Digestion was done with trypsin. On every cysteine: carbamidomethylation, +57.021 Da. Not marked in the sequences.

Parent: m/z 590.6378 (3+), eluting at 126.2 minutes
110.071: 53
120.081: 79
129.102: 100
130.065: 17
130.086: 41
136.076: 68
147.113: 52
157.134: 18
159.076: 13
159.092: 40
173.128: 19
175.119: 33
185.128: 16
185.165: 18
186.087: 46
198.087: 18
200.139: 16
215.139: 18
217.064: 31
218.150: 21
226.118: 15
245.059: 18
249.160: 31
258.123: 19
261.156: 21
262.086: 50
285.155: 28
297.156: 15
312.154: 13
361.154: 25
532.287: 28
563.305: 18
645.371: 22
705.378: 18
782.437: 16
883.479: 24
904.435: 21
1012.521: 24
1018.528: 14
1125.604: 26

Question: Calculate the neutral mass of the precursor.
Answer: 1768.892 Da, from (m/z − 1.00728) × 3.

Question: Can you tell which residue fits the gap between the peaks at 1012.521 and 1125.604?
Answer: The spacing of 113.083 matches leucine or isoleucine (L/I), whose residue mass is 113.084.

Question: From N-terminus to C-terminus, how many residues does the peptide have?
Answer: Its length is 16 residues.

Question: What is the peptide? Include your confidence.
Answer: M(+15.99)NVGQVLETHLGWAAK
Estimated probability: 0.99

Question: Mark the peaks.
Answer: 147.113 [y1+ +K] | 218.150 [y2+ +A] | 532.287 [y5+ +GWA] | 645.371 [y6+ +L] | 782.437 [y7+ +H] | 883.479 [y8+ +T] | 1012.521 [y9+ +E] | 1125.604 [y10+ +L] | 563.305 [y10++] | 705.378 [y13++ +GQV] | 262.086 [b2+ +M(+15.99)N] | 361.154 [b3+ +V] | 129.102 [y1-H2O+] | 130.086 [y1-NH3+] | 200.139 [y2-H2O+] | 198.087 [b2-CH4SO+] | 245.059 [b2-NH3+] | 297.156 [b3-CH4SO+] | 186.087 [internal GQ] | 258.123 [internal WA] | 285.155 [internal VGQ] | 110.071 [imm(H)] | 159.092 [imm(W)]

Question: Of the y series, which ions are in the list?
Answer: y1, y2, y5, y6, y7, y8, y9, y10 and y13.

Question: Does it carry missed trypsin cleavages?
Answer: Zero.

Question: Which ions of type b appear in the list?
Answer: b2 and b3.

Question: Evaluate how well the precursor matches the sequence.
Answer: By calculation the m/z is 590.6383, which means an error of -0.8 ppm.